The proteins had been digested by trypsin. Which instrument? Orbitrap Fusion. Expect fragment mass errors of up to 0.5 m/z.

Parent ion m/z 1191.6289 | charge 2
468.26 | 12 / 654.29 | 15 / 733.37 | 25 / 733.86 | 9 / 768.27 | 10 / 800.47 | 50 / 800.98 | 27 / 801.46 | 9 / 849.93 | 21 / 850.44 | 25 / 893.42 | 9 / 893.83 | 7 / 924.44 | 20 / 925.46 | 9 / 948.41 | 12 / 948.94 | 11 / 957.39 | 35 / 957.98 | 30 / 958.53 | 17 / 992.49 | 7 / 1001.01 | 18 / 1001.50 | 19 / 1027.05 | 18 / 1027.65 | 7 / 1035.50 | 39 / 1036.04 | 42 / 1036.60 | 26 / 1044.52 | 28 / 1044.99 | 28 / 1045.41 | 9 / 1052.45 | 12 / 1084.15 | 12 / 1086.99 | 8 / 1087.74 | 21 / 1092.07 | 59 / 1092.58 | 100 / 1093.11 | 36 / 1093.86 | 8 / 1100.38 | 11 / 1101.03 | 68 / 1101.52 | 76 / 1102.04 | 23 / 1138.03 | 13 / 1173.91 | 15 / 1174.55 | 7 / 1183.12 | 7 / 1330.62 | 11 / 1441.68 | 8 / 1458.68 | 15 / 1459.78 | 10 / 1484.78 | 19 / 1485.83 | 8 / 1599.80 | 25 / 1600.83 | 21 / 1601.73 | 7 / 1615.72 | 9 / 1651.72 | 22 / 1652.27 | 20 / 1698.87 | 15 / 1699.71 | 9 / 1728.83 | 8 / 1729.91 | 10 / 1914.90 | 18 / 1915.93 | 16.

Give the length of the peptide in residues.
It contains 16 residues.

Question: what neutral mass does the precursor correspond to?
A neutral mass of 2381.243 Da follows from (m/z − 1.00728) × 2.

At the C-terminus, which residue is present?
Y, that is, tyrosine.

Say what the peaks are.
y9 at 1330.62, y10 at 1458.68, y13 at 1728.83, y15 at 1914.90, y15++ at 957.98, b1 at 468.26, b3 at 654.29, b4 at 768.27, b6 at 924.44, b7 at 1052.45, b8 at 1484.78, b9 at 1599.80, b9++ at 800.47, b10 at 1698.87, b10++ at 849.93, b11++ at 893.83, b13++ at 1001.01, b14++ at 1044.52, b15++ at 1101.52, y10-NH3 at 1441.68, b7-NH3 at 1035.50, b6 iso1 at 925.46, y10 iso1 at 1459.78, b8 iso1 at 1485.83, b9 iso1 at 1600.83, b10 iso1 at 1699.71, y15 iso1 at 1915.93

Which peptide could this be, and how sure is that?
#1 [TMTpro]-YGENGVQK[TMTpro]DVSQSSIY [confident, 99%]

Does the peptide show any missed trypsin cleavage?
1, located after K8.

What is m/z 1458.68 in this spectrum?
At m/z 1458.68 the ion is y10, which denotes the last 10 residues (QKDVSQSSIY), charge 1+.